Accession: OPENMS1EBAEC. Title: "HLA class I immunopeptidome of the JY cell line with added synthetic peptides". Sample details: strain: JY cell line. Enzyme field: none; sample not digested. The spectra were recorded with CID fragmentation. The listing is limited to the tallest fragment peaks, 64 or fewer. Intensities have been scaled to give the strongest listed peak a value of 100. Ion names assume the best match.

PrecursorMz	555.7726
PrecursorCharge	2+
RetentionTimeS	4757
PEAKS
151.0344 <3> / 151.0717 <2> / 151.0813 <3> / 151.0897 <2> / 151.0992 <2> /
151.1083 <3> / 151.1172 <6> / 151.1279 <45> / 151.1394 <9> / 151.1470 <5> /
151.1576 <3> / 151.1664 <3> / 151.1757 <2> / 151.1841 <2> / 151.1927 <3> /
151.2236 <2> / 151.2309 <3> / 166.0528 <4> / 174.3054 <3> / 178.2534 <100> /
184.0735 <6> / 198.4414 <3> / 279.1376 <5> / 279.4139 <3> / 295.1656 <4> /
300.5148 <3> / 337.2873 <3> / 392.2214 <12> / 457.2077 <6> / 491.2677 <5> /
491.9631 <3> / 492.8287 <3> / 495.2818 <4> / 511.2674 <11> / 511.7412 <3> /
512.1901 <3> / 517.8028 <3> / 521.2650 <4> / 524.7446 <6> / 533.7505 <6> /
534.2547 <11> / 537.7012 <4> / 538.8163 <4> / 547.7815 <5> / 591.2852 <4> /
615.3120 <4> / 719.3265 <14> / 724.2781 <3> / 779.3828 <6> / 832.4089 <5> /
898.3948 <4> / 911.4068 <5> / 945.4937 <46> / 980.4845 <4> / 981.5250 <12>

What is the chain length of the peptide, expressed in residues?
The peptide has 9 residues.

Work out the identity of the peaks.
166.0528,y1
279.1376,y2
392.2214,y3
521.2650,y4
719.3265,b6
832.4089,b7
898.3948,y7
945.4937,b8

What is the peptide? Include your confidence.
VLFDDELLM[Oxidation] [confident]

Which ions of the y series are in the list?
y1, y2, y3, y4 and y7.

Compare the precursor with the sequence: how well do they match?
The calculated m/z comes out at 555.7730, for an error of -0.7 ppm.